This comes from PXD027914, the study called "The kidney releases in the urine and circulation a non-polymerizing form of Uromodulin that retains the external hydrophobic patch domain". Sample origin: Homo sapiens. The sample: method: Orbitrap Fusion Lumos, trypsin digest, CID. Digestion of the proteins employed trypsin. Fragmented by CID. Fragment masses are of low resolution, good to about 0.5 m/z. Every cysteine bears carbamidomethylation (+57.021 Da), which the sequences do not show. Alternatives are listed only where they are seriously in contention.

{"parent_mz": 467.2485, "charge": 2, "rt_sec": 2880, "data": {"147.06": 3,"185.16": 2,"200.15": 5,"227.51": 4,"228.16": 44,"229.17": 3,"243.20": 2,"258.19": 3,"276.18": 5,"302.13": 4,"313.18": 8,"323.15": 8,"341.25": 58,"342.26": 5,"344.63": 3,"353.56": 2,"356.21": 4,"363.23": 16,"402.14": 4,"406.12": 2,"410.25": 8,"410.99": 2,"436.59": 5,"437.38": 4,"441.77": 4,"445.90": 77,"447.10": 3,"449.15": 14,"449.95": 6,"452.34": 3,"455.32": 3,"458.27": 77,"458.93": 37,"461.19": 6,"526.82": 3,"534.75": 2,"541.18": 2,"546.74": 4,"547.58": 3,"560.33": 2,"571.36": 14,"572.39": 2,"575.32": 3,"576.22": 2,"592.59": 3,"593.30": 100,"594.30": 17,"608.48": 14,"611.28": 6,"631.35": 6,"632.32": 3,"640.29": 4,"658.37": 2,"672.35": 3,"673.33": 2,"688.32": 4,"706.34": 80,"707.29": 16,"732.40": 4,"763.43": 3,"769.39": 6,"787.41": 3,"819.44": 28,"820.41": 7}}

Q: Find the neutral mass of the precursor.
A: A neutral mass of 932.482 Da follows from (m/z − 1.00728) × 2.

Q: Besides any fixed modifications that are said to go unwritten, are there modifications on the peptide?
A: Yes: carbamylation on the N-terminus.

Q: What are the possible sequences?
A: (carb)-ALLETSEK
Reliability: 0.85
Other contenders: -

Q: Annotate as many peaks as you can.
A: 147.06 = y1; 200.15 = a2; 228.16 = b2; 258.19 = y2-H2O; 276.18 = y2; 313.18 = a3; 323.15 = b3-H2O; 341.25 = b3; 363.23 = y3; 410.25 = y7++; 452.34 = b4-H2O; 458.27 = precursor-H2O++; 571.36 = b5; 572.39 = b5 isotope; 575.32 = y5-H2O; 593.30 = y5; 594.30 = y5 isotope; 640.29 = b6-H2O; 658.37 = b6; 706.34 = y6; 707.29 = y6 isotope; 769.39 = b7-H2O; 787.41 = b7; 819.44 = y7; 820.41 = y7 isotope

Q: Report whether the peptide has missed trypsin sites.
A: No site was missed.

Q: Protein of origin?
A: Pro-epidermal growth factor (EGF, P01133), residues 194 to 201.

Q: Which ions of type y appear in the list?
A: y1, y2, y3, y5, y6 and y7.